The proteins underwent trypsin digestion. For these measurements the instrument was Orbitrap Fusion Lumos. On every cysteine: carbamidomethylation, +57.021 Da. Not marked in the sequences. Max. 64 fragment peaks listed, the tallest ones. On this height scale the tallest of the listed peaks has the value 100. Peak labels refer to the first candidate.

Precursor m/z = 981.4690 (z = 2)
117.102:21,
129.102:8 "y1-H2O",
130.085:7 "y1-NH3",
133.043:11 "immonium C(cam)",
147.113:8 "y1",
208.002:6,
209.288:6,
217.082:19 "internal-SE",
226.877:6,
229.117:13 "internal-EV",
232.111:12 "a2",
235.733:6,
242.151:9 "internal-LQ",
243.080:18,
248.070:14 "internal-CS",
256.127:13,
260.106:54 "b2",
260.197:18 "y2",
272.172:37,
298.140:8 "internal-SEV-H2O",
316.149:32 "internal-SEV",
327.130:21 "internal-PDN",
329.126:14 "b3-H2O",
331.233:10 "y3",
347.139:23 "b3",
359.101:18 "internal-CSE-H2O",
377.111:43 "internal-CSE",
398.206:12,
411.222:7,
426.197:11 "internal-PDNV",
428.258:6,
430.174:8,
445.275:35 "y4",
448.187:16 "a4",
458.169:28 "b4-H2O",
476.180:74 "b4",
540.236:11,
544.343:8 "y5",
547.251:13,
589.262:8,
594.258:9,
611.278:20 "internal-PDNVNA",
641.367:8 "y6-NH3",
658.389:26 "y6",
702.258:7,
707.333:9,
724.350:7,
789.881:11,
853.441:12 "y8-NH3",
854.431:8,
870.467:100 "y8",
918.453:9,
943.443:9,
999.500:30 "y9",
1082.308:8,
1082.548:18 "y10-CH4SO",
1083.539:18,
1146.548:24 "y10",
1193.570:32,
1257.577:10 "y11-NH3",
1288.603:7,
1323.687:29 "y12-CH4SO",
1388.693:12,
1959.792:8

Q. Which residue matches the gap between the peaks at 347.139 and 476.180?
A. Observed difference: 129.041. Matching residue: glutamate (E). Residue mass: 129.043.

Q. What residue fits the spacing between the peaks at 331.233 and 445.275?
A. Peak-to-peak difference 114.042; matches asparagine (N), residue mass 114.043.

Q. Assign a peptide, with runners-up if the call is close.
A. VCSEVLQM[Oxidation]EPDNVNALK (secure)

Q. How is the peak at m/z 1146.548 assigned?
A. m/z 1146.548 is y10: the last 10 residues (MEPDNVNALK), charge 1+.

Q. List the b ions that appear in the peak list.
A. b2, b3 and b4.

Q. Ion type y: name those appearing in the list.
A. y1, y2, y3, y4, y5, y6, y8, y9 and y10.

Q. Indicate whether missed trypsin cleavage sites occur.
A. The peptide contains none.